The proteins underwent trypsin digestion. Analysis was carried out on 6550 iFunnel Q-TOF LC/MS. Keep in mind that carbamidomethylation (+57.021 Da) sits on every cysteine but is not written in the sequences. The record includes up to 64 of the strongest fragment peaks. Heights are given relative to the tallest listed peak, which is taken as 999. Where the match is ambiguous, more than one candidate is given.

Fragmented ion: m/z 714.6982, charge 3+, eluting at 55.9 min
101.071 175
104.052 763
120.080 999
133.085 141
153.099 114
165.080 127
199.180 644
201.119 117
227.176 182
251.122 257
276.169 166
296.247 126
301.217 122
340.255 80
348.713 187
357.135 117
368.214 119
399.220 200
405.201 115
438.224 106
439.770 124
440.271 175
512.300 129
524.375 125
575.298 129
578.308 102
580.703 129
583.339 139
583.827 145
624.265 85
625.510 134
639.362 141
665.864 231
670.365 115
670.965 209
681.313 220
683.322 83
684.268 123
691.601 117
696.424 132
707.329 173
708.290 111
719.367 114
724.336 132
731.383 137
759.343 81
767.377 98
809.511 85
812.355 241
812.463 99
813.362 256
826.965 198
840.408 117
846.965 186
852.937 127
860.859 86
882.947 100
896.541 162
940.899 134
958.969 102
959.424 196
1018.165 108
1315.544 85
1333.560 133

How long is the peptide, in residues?
It contains 19 residues.

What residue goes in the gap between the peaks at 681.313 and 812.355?
Taking the difference yields 131.042, in agreement with methionine (M), residue mass 131.040.

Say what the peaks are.
104.052 imm M
120.080 imm F
199.180 a2
227.176 b2
276.169 y2
340.255 b3
399.220 int(IADV)
405.201 y3
681.313 y5
696.424 b7
759.343 y13^2+
809.511 b8
812.355 y6
896.541 b9
959.424 y7
1315.544 y11-H2O
1333.560 y11

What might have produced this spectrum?
LLIADVAISASEFMFEETR
ID confidence: 99%
Could also be: none close

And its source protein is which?
Long-chain specific acyl-CoA dehydrogenase, mitochondrial (ACADL, P28330), residues 293 to 311.

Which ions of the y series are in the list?
y2, y3, y5, y6, y7, y11 and y13.